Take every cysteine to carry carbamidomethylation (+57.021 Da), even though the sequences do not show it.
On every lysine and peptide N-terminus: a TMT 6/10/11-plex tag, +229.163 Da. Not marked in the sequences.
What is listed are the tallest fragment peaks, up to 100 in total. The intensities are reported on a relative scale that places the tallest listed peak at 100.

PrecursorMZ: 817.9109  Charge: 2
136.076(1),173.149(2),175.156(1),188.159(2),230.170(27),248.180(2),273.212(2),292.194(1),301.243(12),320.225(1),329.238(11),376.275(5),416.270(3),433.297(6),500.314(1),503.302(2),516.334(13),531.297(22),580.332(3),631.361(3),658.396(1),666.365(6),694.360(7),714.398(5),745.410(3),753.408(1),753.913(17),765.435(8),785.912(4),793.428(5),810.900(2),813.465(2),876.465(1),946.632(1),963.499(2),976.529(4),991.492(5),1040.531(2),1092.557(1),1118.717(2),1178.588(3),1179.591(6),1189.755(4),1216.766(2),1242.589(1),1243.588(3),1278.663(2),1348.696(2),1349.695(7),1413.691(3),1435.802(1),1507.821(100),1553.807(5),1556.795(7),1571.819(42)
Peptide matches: {"VSDYVM(+15.99)DM(+15.99)GK": "99%"}
Intensity explained: 38%
Bonds covered: 8 of 9
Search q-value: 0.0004
Source protein: tRNA pseudouridine synthase B (truB, P65854)
Species: Staphylococcus aureus
Observed mass: 1633.807 Da
Order not fixed by the main ion series: M6-D7
Matched peaks: 376.28 [y1], 433.30 [y2], 580.33 [y3], 329.24 [b1], 416.27 [b2], 531.30 [b3], 694.36 [b4], 793.43 [b5], 516.33 [y3-CH4SO], 631.36 [y4-CH4SO], 1040.53 [y7-CH4SO], 1242.59 [y9-CH4SO], 876.47 [b6-CH4SO], 991.49 [b7-CH4SO], 301.24 [a1], 503.30 [a3], 666.37 [a4], 765.44 [a5], 785.91 [prec-CH4SO(2+)], 136.08 [imm. Y], 230.17 [tag ion]

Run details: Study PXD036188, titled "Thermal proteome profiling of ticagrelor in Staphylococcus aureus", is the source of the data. The sample analysed here came from Staphylococcus aureus. Sample conditions: tmt mix: ticagrelor doses and temperatures (2D thermal proteome profiling). The enzyme used for digestion was trypsin. The experiment used Q Exactive as its mass spectrometer.